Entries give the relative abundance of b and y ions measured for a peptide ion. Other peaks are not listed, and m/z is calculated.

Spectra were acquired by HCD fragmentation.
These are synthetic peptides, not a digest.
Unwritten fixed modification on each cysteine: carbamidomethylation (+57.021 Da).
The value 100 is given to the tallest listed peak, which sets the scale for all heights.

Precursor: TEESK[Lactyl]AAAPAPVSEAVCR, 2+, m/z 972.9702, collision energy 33
175.1190 82 y1
231.0975 100 b2
360.1401 84 b3
447.1722 27 b4
647.2883 25 b5
718.3254 35 b6
789.3625 29 b7
860.3996 19 b8

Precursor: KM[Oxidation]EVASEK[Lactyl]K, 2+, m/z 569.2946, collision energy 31
147.1128 82 y1
276.1376 57 b2
288.1465 2 b5++
331.6625 9 b6++
347.2289 100 y2
405.1802 21 b3
575.2858 7 b5
634.3406 74 y5
662.3178 13 b6
733.4091 21 y6
791.3604 13 b7
862.4517 86 y7
991.4765 1 b8
1009.4871 47 y8

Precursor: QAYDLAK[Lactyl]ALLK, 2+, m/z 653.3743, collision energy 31
147.1128 100 y1
200.1030 44 b2
260.1969 25 y2
358.2393 1 y6++
363.1663 21 b3
373.2809 14 y3
444.3181 18 y4
591.2773 10 b5
644.4341 16 y5
715.4713 70 y6
828.5553 36 y7
862.4305 6 b7
933.4677 1 b8
943.5823 20 y8
1046.5516 2 b9
1106.6456 15 y9
1159.6357 5 b10
1177.6827 1 y10

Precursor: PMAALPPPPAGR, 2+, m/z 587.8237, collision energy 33
175.1190 9 y1
229.1005 13 b2
297.6715 3 y6++
300.1376 26 b3
303.1775 1 y3
346.1979 6 y7++
371.1747 34 b4
400.2303 1 y4
484.2588 6 b5
497.2831 6 y5
581.3116 1 b6
594.3358 10 y6
691.3886 100 y7
804.4727 9 y8
875.5098 6 y9
946.5469 9 y10
1077.5874 2 y11

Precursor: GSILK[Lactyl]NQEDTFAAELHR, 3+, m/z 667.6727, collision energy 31
145.0608 16 b2
175.1190 70 y1
258.1448 99 b3
286.1761 3 b5++
313.1745 23 y5++
348.6930 14 y6++
371.2289 17 b4
422.2272 14 y7++
425.2619 43 y3
472.7511 10 y8++
554.3045 35 y4
571.3450 16 b5
579.7855 3 b10++
594.7858 5 y10++
625.3416 95 y5
696.3787 100 y6
715.8366 31 y12++
724.3568 4 b13++
815.8947 23 y13++
843.4471 32 y7
872.4366 12 y14++
913.9496 2 b16++
942.4891 1 b8
944.4948 30 y8
1059.5217 40 y9
1158.5637 1 b10
1188.5643 25 y10
1316.6229 7 y11
1430.6659 6 y12

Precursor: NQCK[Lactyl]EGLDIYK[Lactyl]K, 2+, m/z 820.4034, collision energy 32
147.1128 97 y1
243.1088 85 b2
347.2289 100 y2
519.2793 11 y8++
619.3373 15 y9++
623.3763 26 y4
738.4033 33 y5
851.4873 14 y6
908.5088 94 y7
1037.5514 50 y8
1237.6675 40 y9

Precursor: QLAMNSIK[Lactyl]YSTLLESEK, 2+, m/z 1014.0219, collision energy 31
147.1128 19 y1
242.1499 51 b2
276.1554 13 y2
313.1870 65 b3
363.1874 33 y3
444.2275 11 b4
492.2300 25 y4
558.2704 7 b5
561.2866 4 b9++
605.3141 29 y5
635.3323 5 y10++
645.3025 5 b6
718.3981 16 y6
758.3865 3 b7
792.4118 4 y13++
819.4458 14 y7
876.4478 5 b15++
893.4506 1 y15++
906.4778 56 y8
958.5026 4 b8
1069.5411 100 y9
1121.5659 1 b9
1269.6572 91 y10
1382.7413 30 y11
1469.7733 25 y12
1583.8163 20 y13
1714.8568 3 y14
1785.8939 10 y15

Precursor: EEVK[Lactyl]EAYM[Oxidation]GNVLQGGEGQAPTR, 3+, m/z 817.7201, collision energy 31
175.1190 54 y1
259.0925 21 b2
276.1666 6 y2
358.1609 16 b3
373.2194 12 y3
436.7147 3 y9++
444.2565 27 y4
534.7313 8 b8++
572.3151 60 y5
629.3365 40 y6
669.7977 11 b11++
687.3196 17 b5
726.3398 12 b12++
758.3792 26 y7
765.8701 5 y15++
872.4221 100 y9
940.4225 2 b17++
947.4416 1 y18++
1000.4807 63 y10
1113.5647 22 y11
1212.6332 1 y12
1239.5198 8 b10
1338.5883 3 b11

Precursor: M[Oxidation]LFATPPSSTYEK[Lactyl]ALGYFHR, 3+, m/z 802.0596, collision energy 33
175.1190 17 y1
261.1267 24 b2
312.1779 4 y2
408.1952 23 b3
459.2463 5 y3
479.2323 2 b4
532.2878 1 y8++
580.2800 3 b5
622.3096 4 y4
678.3408 1 y10++
679.3311 19 y5
792.4152 12 y6
815.8966 2 y13++
863.4523 14 y7
864.4230 10 y14++
912.9494 100 y15++
1049.4972 1 b10
1063.5684 11 y8
1192.6110 9 y9
1355.6743 6 y10
1456.7219 3 y11
1543.7540 3 y12
1630.7860 6 y13
1727.8387 9 y14
1824.8915 2 y15

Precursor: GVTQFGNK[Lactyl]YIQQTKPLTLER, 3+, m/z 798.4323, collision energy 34
157.0972 26 b2
175.1190 44 y1
258.1448 17 b3
304.1616 7 y2
386.2034 4 b4
417.2456 5 y3
518.2933 8 y4
533.2719 3 b5
607.3486 4 y10++
631.3774 3 y5
663.8906 7 y11++
728.4301 100 y6
745.4223 14 y12++
845.4803 12 y13++
856.5251 21 y7
902.5018 5 y14++
931.0125 30 y15++
957.5728 33 y8
1004.5468 28 y16++
1068.5760 6 y17++
1085.6313 28 y9
1213.6899 39 y10
1326.7739 21 y11
1489.8373 15 y12